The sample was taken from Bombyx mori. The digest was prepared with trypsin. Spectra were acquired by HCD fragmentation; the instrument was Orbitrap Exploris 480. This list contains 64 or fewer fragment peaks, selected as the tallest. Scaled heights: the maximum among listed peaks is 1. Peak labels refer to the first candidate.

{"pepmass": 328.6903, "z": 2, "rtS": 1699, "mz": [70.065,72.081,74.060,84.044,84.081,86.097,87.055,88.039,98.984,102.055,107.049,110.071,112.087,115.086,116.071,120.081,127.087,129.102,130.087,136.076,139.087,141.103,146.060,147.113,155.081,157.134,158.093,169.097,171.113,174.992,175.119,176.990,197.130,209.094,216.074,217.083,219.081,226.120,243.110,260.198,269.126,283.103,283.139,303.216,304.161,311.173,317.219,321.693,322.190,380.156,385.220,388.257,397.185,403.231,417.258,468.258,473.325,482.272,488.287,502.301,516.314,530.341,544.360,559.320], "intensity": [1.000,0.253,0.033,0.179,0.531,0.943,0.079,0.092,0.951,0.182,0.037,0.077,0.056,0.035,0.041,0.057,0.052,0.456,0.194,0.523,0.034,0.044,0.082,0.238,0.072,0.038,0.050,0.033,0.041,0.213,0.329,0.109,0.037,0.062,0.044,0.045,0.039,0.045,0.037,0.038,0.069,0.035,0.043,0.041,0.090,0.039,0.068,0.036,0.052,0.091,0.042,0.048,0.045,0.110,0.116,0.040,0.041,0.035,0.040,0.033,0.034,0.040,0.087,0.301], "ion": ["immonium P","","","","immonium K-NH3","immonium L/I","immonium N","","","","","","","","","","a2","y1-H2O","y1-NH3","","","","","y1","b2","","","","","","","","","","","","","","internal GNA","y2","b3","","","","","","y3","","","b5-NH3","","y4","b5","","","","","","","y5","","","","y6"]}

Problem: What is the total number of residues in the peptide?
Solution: Residue count: 7.

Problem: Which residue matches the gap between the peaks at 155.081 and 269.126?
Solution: The step is 114.045; asparagine (N) has residue mass 114.043 and matches it.

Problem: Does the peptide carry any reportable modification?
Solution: No modifications to list.

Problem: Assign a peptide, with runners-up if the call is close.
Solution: PGNAGIK
Confidence: 0.90
Competing matches: PGNAGLK [0.10]

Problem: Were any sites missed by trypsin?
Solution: No site was missed.

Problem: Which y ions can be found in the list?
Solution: y1, y2, y3, y4, y5 and y6.

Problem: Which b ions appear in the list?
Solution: b2, b3 and b5.

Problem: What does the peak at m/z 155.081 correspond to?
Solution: For m/z 155.081, the assignment is b2: the first 2 residues (PG), charge 1+.